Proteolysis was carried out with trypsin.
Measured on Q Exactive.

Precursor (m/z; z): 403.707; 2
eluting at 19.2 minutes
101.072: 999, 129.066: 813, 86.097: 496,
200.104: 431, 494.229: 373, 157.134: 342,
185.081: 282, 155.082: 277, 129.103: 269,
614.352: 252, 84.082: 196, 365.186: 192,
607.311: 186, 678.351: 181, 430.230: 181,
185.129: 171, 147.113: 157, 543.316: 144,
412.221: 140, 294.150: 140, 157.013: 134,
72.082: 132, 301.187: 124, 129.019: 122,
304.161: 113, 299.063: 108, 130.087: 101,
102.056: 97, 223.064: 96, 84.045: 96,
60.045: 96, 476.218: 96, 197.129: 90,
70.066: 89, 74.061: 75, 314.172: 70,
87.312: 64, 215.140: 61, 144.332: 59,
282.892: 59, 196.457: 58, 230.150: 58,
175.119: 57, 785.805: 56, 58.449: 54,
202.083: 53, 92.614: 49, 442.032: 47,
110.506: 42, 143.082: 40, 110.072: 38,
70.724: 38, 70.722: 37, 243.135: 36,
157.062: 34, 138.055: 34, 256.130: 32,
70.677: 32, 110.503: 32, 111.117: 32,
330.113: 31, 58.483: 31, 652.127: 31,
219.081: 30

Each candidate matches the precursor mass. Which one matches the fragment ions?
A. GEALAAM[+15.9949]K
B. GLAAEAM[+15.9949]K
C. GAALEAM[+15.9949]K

Option C. Counting the matched b and y ions gives 3 for A, 4 for B and 9 for C.

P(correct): 0.99
Explained peaks:
ion	m/z
y1	147.113
y2	294.150
y3	365.186
y4	494.229
y5	607.311
y5^2	304.161
y6	678.351
b2	129.066
b3	200.104
y1-H2O	129.103
y1-NH3	130.087
y2-CH4SO	230.150
y3-CH4SO	301.187
y4-CH4SO	430.230
y4-H2O	476.218
y5-CH4SO	543.316
y6-CH4SO	614.352
a2	101.072
int AA	143.082
int AL-CO	157.134
int AL	185.129
int LE-CO	215.140
int AM[+15.9949]	219.081
int LE	243.135
int ALE	314.172
immonium E-H2O	84.045
immonium K-NH3	84.082
immonium L/I	86.097
immonium E	102.056